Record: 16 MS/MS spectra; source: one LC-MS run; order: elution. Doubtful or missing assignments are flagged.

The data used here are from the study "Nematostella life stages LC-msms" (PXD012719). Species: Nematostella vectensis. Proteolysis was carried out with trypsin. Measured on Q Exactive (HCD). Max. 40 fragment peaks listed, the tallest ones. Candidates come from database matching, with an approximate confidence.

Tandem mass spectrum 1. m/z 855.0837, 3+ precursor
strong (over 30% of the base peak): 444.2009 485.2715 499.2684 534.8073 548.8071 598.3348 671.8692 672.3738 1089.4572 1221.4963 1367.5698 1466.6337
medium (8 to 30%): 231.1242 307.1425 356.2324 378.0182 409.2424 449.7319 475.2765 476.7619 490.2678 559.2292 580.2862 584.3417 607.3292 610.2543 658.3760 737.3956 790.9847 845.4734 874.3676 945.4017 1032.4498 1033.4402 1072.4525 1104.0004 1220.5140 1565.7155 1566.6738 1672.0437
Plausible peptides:
1. LNKHNPGHVVVFMGSASDIDHC[Carbamidomethyl]K isolated at M+1, firm
Share of listed intensity explained: 74%
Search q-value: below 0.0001
Peak labels: 307.1425 (y2), 356.2324 (b3), 444.2009 (y3), 449.7319 (b8 2+), 475.2765 (b4-H2O), 490.2678 (b9-H2O 2+), 499.2684 (b9 2+), 548.8071 (b10 2+), 559.2292 (y4), 598.3348 (b11 2+), 607.3292 (b5), 671.8692 (b12 2+), 672.3738 (b12 2+ isotope), 737.3956 (b13 2+), 874.3676 (y7), 945.4017 (y8), 1032.4498 (y9), 1072.4525 (y10-NH3), 1089.4572 (y10), 1104.0004 (y20 2+), 1220.5140 (y11), 1367.5698 (y12), 1466.6337 (y13), 1565.7155 (y14)

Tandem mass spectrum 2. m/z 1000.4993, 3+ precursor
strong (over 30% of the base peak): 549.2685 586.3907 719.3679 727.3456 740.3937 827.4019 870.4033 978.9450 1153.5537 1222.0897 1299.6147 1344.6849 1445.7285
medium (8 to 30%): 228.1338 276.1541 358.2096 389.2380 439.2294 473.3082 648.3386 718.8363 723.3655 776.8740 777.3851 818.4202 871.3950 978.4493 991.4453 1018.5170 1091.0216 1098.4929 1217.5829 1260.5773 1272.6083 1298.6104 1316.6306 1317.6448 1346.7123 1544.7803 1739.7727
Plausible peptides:
1. NLQTVHANSSYTHVTPTQEAVAVC[Carbamidomethyl]LEK isolated at M+2, good
Share of listed intensity explained: 55%
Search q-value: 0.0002
Peak labels: 228.1338 (b2), 276.1541 (y2), 389.2380 (y3), 439.2294 (b4-H2O), 549.2685 (y4), 648.3386 (y5), 718.8363 (b13-NH3 2+), 719.3679 (y6), 723.3655 (y13 2+), 727.3456 (b13 2+), 776.8740 (b14 2+), 827.4019 (b15 2+), 1018.5170 (y9), 1298.6104 (b12-H2O), 1299.6147 (b12-NH3), 1316.6306 (b12), 1317.6448 (b12 isotope), 1344.6849 (y12), 1445.7285 (y13), 1544.7803 (y14)

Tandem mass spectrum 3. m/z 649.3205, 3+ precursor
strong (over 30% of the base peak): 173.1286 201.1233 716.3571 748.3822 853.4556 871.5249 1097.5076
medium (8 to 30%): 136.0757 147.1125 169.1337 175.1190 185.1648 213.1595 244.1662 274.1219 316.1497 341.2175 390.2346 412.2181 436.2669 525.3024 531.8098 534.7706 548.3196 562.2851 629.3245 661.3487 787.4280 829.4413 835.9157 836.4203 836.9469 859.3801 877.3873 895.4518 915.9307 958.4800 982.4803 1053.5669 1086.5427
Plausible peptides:
1. IC[Carbamidomethyl]NSC[Carbamidomethyl]QKSLGFTPYLR isolated at M+2, good
Share of listed intensity explained: 19%
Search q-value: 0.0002
Peak labels: 136.0757 (immonium Y), 175.1190 (y1), 274.1219 (b2), 548.3196 (y4), 835.9157 (y14 2+), 836.4203 (y7-NH3), 853.4556 (y7), 915.9307 (y15 2+), 1053.5669 (y9)

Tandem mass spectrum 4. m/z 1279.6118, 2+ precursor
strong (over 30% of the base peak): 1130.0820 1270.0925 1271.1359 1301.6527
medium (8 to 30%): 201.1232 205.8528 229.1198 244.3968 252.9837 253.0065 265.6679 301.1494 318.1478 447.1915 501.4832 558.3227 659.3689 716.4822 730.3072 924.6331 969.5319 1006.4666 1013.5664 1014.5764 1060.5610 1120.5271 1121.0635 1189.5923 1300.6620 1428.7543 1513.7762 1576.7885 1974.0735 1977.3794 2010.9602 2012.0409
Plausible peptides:
1. SMVEVTSMDFKGDDSTHTIVSLR isolated at M+3, tentative
Peak labels: 318.1478 (b3), 447.1915 (b4), 1013.5664 (y9), 1014.5764 (y9 isotope), 1300.6620 (y12), 1428.7543 (y13)

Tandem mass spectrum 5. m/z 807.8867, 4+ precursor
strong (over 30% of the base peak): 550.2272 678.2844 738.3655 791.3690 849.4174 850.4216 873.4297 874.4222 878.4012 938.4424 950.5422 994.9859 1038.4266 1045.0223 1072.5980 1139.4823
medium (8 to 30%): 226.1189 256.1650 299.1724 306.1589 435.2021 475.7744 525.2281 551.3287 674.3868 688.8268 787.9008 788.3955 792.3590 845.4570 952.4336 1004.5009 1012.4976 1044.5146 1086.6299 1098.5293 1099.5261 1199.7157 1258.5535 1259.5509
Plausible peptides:
1. GKGHENHIPFMQVVGDELVTC[Carbamidomethyl]SLQDEMR isolated at M+2, firm
Share of listed intensity explained: 64%
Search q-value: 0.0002
Peak labels: 226.1189 (b3-NH3), 256.1650 (internal-VVG), 306.1589 (y2), 435.2021 (y3), 550.2272 (y4), 678.2844 (y5), 688.8268 (b12 2+), 738.3655 (b13 2+), 787.9008 (b14 2+), 788.3955 (b14 2+ isotope), 791.3690 (y6), 850.4216 (b23 3+), 873.4297 (b8), 878.4012 (y7), 938.4424 (b17 2+), 994.9859 (b18 2+), 1038.4266 (y8), 1044.5146 (b19 2+), 1045.0223 (b19 2+ isotope), 1099.5261 (b10-H2O), 1139.4823 (y9)

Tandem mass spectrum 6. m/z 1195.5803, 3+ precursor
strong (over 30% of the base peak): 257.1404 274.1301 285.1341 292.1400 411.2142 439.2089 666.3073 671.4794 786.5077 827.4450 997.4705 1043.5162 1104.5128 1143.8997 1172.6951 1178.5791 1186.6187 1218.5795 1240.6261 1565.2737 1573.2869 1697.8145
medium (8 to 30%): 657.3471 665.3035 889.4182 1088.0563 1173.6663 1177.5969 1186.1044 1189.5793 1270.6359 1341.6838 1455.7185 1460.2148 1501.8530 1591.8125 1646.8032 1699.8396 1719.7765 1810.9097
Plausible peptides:
1. GPHFPEPLNDPSDIEKLNQNANISEGLGYVYR isolated at M+1, good
Share of listed intensity explained: 69%
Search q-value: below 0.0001
Peak labels: 257.1404 (internal-HF-CO), 274.1301 (b3-H2O), 285.1341 (internal-HF), 292.1400 (b3), 411.2142 (a4), 439.2089 (b4), 657.3471 (y5), 665.3035 (b6), 666.3073 (internal-PEPLND), 827.4450 (y7), 1043.5162 (y9), 1104.5128 (b10), 1143.8997 (y30 3+), 1189.5793 (precursor-NH3 3+), 1240.6261 (y22 2+), 1270.6359 (y11), 1341.6838 (y12), 1455.7185 (y13), 1460.2148 (y26 2+), 1565.2737 (b29-H2O 2+), 1573.2869 (y28 2+), 1646.8032 (y29 2+), 1697.8145 (y15), 1810.9097 (y16)

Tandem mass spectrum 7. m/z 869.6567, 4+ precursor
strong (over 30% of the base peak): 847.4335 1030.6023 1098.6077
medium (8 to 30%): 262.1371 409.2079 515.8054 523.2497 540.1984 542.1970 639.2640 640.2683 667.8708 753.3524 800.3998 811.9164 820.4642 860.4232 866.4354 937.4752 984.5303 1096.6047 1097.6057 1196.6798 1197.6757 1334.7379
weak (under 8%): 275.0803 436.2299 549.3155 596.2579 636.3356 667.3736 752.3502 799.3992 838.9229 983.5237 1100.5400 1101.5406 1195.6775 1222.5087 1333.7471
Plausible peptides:
1. FC[Carbamidomethyl]APSDHC[Carbamidomethyl]PIM[Oxidation]DKDWENPAGVPISAILFGGR isolated at M+2, tentative
Peak labels: 436.2299 (y4), 515.8054 (y10 2+), 549.3155 (y5), 820.4642 (y8), 1030.6023 (y10), 1222.5087 (b21 2+)

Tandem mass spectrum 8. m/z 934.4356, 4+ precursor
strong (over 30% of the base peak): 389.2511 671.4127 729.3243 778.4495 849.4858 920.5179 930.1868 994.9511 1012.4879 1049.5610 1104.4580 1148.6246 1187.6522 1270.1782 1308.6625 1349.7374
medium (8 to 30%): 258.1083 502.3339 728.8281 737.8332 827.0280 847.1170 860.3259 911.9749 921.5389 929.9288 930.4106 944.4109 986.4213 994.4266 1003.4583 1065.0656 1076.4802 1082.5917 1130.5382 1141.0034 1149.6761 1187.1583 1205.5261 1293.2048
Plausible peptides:
1. QEFFLKDDAQHDPFWTYEQC[Carbamidomethyl]VEAAFEIGGKK isolated at M+1, good
Share of listed intensity explained: 56%
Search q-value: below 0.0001
Peak labels: 258.1083 (b2), 389.2511 (y4), 502.3339 (y5), 728.8281 (b12-H2O 2+), 729.3243 (b12-NH3 2+), 737.8332 (b12 2+), 778.4495 (y7), 849.4858 (y8), 920.5179 (y9), 929.9288 (precursor-NH3 4+), 930.1868 (precursor-NH3 4+ isotope), 944.4109 (b15-NH3 2+), 994.9511 (b16-NH3 2+), 1003.4583 (b16 2+), 1049.5610 (y10), 1076.4802 (b17-NH3 2+), 1130.5382 (y19 2+), 1141.0034 (b18-NH3 2+), 1148.6246 (y11), 1308.6625 (y12)

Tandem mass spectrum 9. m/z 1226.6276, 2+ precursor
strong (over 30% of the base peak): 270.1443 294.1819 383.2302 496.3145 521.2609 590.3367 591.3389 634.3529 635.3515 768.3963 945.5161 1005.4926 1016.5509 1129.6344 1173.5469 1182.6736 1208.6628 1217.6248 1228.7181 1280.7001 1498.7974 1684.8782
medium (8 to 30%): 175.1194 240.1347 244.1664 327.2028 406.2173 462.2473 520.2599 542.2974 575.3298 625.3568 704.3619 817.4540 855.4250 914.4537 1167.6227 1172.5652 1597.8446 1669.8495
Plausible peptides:
1. [Formyl]-QLIIEASPMRLPGYSPETFFK, good
Share of listed intensity explained: 36%
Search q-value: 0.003
Peak labels: 270.1443 (b2), 294.1819 (y2), 383.2302 (b3), 496.3145 (b4), 542.2974 (y4), 625.3568 (b5), 768.3963 (y6), 855.4250 (y7), 914.4537 (y16 2+), 1167.6227 (b10), 1172.5652 (y10), 1217.6248 (precursor-H2O 2+), 1280.7001 (b11), 1597.8446 (b14), 1669.8495 (y14), 1684.8782 (b15)

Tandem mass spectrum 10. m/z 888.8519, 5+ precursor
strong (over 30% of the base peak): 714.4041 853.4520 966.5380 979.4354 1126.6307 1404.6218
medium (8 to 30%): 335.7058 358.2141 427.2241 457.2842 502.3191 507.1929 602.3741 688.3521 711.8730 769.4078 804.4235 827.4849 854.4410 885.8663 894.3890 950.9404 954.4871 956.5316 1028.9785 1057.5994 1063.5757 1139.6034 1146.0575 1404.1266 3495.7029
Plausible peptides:
1. FVHLAGDLLPLPLFVPYMDMLVGLC[Carbamidomethyl]TSPQGAHHC[Carbamidomethyl]FNMLK isolated at M+1, tentative
Peak labels: 427.2241 (b8 2+), 853.4520 (b8), 885.8663 (y15-NH3 2+), 894.3890 (y15 2+), 950.9404 (y16 2+), 966.5380 (b9), 979.4354 (y17 2+), 1028.9785 (y18 2+), 1063.5757 (b10), 1404.1266 (y24 2+), 1404.6218 (y24 2+ isotope)

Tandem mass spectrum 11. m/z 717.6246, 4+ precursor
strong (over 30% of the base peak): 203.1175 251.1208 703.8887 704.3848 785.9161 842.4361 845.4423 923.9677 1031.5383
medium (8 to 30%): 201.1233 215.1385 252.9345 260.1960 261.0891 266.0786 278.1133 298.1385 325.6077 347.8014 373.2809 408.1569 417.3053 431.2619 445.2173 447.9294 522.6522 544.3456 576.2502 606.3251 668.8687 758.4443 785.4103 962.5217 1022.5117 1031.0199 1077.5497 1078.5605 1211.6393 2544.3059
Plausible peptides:
1. FMESVVLTLYNYASNAREEYLLLK isolated at M+1, good
Share of listed intensity explained: 56%
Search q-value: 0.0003
Peak labels: 215.1385 (internal-LT), 251.1208 (a2), 260.1960 (y2), 261.0891 (internal-ME), 278.1133 (internal-YN), 373.2809 (y3), 408.1569 (b3), 576.2502 (b5-H2O), 703.8887 (y12 2+), 704.3848 (y12 2+ isotope), 785.4103 (y13 2+), 785.9161 (y13 2+ isotope), 842.4361 (y14 2+), 923.9677 (y15 2+), 1022.5117 (y17-NH3 2+), 1031.0199 (y17 2+), 1078.5605 (y18-H2O 2+)

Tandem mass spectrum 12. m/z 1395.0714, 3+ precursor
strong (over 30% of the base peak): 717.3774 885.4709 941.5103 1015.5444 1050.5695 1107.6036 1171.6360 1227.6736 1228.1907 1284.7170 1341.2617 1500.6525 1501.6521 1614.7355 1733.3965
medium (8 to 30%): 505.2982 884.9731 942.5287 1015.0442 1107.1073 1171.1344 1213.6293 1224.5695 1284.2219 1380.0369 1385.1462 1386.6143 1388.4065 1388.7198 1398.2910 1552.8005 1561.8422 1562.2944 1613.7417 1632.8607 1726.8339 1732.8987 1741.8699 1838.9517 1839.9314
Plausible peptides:
1. TLEAGLIPFRDFASLHLFALQLLINYYNNDPDTKEK isolated at M+3, good
Share of listed intensity explained: 76%
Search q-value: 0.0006
Peak labels: 505.2982 (y4), 717.3774 (y6), 884.9731 (b16 2+), 885.4709 (b16 2+ isotope), 941.5103 (b17 2+), 942.5287 (b9), 1015.0442 (b18 2+), 1015.5444 (b18 2+ isotope), 1050.5695 (b19 2+), 1107.1073 (b20 2+), 1107.6036 (b20 2+ isotope), 1171.1344 (b21 2+), 1171.6360 (b21 2+ isotope), 1227.6736 (b22 2+), 1284.2219 (b23 2+), 1284.7170 (b23 2+ isotope), 1386.6143 (y11), 1500.6525 (y12), 1501.6521 (y12 isotope), 1613.7417 (y13), 1614.7355 (y13 isotope), 1726.8339 (y14), 1732.8987 (y29-H2O 2+), 1733.3965 (y29-NH3 2+), 1741.8699 (y29 2+), 1839.9314 (y15)

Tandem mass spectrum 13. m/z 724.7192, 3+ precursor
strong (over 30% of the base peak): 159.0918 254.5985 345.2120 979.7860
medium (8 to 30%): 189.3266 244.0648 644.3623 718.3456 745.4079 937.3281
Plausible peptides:
1. EPLPEGIFWLLMTGEIPTK isolated at M+1, tentative
Peak labels: 159.0918 (immonium W), 345.2120 (y3), 644.3623 (y6), 745.4079 (y7)

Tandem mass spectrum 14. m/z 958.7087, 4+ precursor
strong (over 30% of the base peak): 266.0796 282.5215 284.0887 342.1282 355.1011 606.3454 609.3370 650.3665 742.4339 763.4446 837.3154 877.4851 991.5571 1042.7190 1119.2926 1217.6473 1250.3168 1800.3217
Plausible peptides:
1. SC[Carbamidomethyl]SVGDIDEAYKVLSHLWNMGYSPEDIITNIFR isolated at M+2, speculative
2. SC[Carbamidomethyl]SVGDIDEAYKVLSHLWN[Deamidated]MGYSPEDIITNIFR isolated at M+1, speculative
Deamidation and a 13C precursor both add about 1 Da.
Peak labels, assuming the first: 342.1282 (internal-PED), 609.3370 (y10 2+), 650.3665 (y5), 763.4446 (y6), 991.5571 (y8), 1217.6473 (y10)

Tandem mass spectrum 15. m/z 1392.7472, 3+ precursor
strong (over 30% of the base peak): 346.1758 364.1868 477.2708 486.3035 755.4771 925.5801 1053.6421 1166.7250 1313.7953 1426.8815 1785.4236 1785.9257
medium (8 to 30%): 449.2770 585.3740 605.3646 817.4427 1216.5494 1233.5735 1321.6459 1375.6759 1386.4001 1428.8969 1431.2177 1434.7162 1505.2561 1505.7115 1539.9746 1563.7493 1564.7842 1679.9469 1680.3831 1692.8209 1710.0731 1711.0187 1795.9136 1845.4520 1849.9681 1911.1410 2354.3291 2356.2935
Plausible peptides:
1. YSILKPDC[Carbamidomethyl]GTSVLEEKPDTMAEGLLLFIQGLGLVPTLR isolated at M+2, firm
Share of listed intensity explained: 79%
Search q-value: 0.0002
Peak labels: 346.1758 (b3-H2O), 364.1868 (b3), 449.2770 (a4), 477.2708 (b4), 486.3035 (y4), 585.3740 (y5), 605.3646 (b5), 755.4771 (y7), 817.4427 (b7), 925.5801 (y9), 1053.6421 (y10), 1166.7250 (y11), 1313.7953 (y12), 1321.6459 (b12), 1386.4001 (precursor-NH3 3+), 1426.8815 (y13), 1431.2177 (b26 2+), 1434.7162 (b13), 1539.9746 (y14), 1692.8209 (b15), 1710.0731 (y16), 1785.4236 (y33 2+), 1785.9257 (y33 2+ isotope), 2354.3291 (y22)

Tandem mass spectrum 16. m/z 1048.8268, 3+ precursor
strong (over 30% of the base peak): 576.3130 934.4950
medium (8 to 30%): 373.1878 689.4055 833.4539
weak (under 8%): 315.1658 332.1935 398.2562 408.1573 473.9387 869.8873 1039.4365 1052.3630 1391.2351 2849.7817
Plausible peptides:
1. GHSQAADWWSYGVLMFEMLTGSLPFQGK isolated at M+1, tentative
Peak labels: 315.1658 (y3-NH3), 332.1935 (y3), 373.1878 (internal-PFQ), 408.1573 (internal-MFE), 576.3130 (y5), 689.4055 (y6), 833.4539 (y8), 934.4950 (y9), 1039.4365 (b9)